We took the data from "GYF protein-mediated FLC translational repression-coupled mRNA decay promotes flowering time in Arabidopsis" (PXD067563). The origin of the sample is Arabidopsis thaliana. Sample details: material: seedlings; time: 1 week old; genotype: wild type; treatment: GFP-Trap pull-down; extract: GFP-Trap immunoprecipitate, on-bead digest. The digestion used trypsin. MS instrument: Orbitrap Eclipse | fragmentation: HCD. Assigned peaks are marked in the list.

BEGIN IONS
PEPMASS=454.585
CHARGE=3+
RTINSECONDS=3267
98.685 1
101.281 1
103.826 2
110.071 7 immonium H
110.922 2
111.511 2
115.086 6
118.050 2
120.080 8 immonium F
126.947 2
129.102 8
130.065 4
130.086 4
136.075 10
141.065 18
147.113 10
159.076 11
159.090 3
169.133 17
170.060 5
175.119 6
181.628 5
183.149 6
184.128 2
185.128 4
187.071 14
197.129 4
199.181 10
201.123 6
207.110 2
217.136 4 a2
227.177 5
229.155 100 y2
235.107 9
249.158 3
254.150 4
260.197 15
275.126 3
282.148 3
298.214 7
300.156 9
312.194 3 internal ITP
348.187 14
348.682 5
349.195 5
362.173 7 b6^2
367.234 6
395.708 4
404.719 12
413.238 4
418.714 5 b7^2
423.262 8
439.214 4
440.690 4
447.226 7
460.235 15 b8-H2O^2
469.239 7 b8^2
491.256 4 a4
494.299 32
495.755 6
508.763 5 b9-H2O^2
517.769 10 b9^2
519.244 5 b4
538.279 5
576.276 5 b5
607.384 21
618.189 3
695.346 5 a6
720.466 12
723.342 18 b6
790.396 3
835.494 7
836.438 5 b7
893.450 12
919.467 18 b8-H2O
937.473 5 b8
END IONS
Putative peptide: LMHHGFITPVPL (confidence 0.99)
Theoretical neutral mass: 1360.7326 Da
Bonds covered: 7 of 11
Cleavage: one end was not made by the enzyme